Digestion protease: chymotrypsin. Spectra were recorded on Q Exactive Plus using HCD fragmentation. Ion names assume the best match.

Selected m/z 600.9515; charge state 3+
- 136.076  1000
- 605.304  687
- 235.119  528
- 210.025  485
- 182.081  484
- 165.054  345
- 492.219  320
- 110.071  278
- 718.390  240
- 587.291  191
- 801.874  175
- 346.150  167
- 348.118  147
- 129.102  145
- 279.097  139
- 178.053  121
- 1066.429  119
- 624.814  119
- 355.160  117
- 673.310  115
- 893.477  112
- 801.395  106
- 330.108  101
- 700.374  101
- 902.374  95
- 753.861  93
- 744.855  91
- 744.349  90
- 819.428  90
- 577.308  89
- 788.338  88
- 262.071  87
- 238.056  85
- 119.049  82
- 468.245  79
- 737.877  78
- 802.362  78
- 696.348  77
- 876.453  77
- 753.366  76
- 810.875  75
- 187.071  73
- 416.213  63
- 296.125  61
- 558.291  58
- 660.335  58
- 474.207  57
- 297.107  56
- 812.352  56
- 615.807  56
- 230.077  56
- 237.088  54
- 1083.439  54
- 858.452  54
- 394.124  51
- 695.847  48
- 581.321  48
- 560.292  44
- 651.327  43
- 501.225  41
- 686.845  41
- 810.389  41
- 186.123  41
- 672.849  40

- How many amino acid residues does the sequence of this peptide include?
  It contains 16 residues.

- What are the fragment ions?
  y1 +Y (182.081); y2 +N (296.125); y10 (1083.439); b2 +HP (235.119); b4 +EQ (492.219); b5 +L (605.304); b6 +I (718.390); b7 +T (819.428); b8 +G (876.453); b11++ +KED (624.814); b12++ +A (660.335); b13++ +A (695.847); b14++ +N(+0.98) (753.366); b15++ +N (810.389); y2-NH3 (279.097); y3-NH3 (394.124); y10-NH3 (1066.429); b3-H2O (346.150); b4-H2O (474.207); b5-H2O (587.291); b6-H2O (700.374); b8-H2O (858.452); b10-H2O++ (558.291); b11-H2O++ (615.807); b12-H2O++ (651.327); b13-H2O++ (686.845); b14-H2O++ (744.349); b14-NH3++ (744.855); b15-H2O++ (801.395); b15-NH3++ (801.874); a5 (577.308); GK internal (186.123); DA internal (187.071); N(+0.98)N internal (230.077); PEQ internal (355.160); TGKE internal (416.213); PEQL internal (468.245); Imm-H (110.071); Imm-Y (136.076); b13++ 13C (696.348); b14++ 13C (753.861)

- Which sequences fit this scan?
  HPEQLITGKEDAAN(+0.98)NY (prob. 0.90); else HPEQLITGKEDAANN(+0.98)Y (prob. 0.10)

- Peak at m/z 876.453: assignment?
  m/z 876.453, ion b8, the first 8 residues (HPEQLITG), charge 1+.